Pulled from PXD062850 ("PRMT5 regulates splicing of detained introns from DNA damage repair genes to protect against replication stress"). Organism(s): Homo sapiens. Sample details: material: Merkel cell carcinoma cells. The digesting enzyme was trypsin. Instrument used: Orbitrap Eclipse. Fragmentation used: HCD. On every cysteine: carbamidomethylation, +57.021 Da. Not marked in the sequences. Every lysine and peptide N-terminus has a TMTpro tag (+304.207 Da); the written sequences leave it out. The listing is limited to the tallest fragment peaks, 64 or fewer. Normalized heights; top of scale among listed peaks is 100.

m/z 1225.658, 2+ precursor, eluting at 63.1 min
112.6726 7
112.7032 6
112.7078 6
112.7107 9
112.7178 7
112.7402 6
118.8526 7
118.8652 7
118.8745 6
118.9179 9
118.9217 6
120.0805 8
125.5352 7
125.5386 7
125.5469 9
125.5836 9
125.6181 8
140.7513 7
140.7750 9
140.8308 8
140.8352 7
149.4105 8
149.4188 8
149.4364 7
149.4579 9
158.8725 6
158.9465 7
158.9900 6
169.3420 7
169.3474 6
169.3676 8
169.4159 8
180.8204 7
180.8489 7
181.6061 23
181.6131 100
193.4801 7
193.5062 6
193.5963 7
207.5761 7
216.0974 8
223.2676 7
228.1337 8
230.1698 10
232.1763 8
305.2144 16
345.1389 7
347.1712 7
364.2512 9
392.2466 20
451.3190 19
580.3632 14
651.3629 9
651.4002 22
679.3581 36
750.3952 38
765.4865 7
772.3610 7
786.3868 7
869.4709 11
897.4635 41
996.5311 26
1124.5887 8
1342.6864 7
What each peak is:
897.4635 → b6
750.3952 → b5
679.3581 → b4
996.5311 → b7
651.4002 → y3
392.2466 → b1
451.3190 → y1
305.2144 → intact tag
580.3632 → y2
869.4709 → a6
364.2512 → a1
651.3629 → a4
1124.5887 → b8
120.0805 → immonium F
345.1389 → internal SQE
347.1712 → internal QFA
1342.6864 → b10
Leading candidate: STGEAFVQFASQEIAEK
Confidence in the match: 0.99
Modified residues: only the fixed ones; Formula: C97[13C]14H174N22[15N]4O35; Calculated mass: 2449.2986 Da; Share of listed intensity explained: 40%; Bonds covered: 10 of 16; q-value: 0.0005